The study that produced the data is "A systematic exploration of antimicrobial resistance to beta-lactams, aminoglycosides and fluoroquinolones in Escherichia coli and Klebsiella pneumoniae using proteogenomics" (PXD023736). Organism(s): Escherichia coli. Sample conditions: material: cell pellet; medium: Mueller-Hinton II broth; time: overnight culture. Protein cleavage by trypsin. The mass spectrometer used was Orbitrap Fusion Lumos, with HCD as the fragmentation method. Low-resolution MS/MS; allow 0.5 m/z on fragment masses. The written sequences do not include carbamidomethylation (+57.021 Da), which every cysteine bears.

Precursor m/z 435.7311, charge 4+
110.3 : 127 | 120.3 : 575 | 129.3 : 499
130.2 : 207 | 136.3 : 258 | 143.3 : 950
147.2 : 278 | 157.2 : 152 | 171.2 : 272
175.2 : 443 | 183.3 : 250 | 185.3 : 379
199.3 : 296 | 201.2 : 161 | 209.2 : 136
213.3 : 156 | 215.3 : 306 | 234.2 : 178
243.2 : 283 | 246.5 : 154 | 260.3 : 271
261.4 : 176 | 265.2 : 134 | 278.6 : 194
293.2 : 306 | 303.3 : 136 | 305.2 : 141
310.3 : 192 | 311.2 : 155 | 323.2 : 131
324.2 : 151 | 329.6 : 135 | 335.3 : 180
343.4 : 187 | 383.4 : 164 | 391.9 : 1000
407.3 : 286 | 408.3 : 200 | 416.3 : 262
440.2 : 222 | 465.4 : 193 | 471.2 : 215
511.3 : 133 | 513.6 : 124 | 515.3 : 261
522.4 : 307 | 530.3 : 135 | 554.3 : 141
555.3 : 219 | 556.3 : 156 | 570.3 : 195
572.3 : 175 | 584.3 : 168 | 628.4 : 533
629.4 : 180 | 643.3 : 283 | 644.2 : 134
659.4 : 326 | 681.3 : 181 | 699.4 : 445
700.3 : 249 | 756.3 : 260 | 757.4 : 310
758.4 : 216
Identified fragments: 175.2 = y1, 515.3 = y4, 572.3 = y5, 391.9 = y7^2, 465.4 = y8^2, 522.4 = y9^2, 324.2 = b3, 471.2 = b4, 584.3 = b5, 554.3 = y5-18, 110.3 = immonium H, 120.3 = immonium F
Plausible peptides:
1. GEHM[+15.9949]IINFPIGSRPR: 0.99
Intensity explained: 23% | Organism: Escherichia coli